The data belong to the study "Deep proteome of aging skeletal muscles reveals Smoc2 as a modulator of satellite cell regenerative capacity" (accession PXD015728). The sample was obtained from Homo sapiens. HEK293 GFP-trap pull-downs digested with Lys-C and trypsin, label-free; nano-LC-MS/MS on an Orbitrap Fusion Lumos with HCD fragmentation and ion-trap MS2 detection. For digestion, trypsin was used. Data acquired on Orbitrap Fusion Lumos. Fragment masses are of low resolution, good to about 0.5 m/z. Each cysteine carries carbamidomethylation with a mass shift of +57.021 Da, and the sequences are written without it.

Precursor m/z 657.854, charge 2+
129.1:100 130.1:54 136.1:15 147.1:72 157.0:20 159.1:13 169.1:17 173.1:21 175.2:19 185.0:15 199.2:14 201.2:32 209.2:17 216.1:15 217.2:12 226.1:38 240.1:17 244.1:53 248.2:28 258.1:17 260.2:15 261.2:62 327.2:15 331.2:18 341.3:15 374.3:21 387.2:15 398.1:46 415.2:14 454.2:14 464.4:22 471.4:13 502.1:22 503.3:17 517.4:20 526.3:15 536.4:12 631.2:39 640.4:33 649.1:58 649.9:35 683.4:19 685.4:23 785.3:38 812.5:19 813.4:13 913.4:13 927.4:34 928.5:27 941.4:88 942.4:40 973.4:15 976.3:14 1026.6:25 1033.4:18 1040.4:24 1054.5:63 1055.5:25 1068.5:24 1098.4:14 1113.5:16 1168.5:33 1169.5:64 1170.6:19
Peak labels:
147.1	y1 +K
260.2	y2 +L
941.4	y8
471.4	y8(2+)
173.1	b2 +GD
683.4	b8
1168.5	b12
129.1	y1-H2O
649.1	p-H2O(2+)
942.4	y8 isotope
Likeliest peptide: GDSGGPLVTRDLK
Probability correct: 0.75
Other candidates: anything else 0.25
Observed mass: 1313.693 Da